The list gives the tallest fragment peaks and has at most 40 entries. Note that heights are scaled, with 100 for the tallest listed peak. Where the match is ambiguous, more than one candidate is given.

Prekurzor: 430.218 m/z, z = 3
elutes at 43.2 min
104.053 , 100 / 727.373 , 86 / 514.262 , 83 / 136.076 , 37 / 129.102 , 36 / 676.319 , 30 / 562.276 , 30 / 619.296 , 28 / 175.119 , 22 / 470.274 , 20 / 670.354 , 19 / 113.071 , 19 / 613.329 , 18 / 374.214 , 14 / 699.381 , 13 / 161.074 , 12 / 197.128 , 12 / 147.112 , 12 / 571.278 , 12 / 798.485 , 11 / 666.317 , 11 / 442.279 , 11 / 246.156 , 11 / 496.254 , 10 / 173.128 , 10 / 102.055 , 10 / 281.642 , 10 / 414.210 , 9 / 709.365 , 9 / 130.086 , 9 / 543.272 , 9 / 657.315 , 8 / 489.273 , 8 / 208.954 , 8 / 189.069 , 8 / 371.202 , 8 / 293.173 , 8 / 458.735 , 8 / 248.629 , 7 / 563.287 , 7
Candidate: ERLDVGGMGQAR, probability 99%
Mods: none; Elemental formula: C51H89N19O18S; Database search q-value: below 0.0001; Observed mass: 1287.632 Da; Order not shown by the fragments: E1-D4, M8-G9
Assigned peaks:
175.12 y1
246.16 y2
374.21 y3
562.28 y5
281.64 y5^2
619.30 y6
676.32 y7
514.26 b4
613.33 b5
670.35 b6
727.37 b7
414.21 y4-NH3
496.25 b4-H2O
248.63 b4-H2O^2
709.37 b7-H2O
102.06 a1
699.38 a7
161.07 int GM-CO
189.07 int GM
104.05 M immonium

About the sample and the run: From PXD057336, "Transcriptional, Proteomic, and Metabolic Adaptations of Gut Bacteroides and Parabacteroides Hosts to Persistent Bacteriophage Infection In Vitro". Digested with trypsin. MS/MS on Orbitrap Exploris 480, fragmentation by HCD.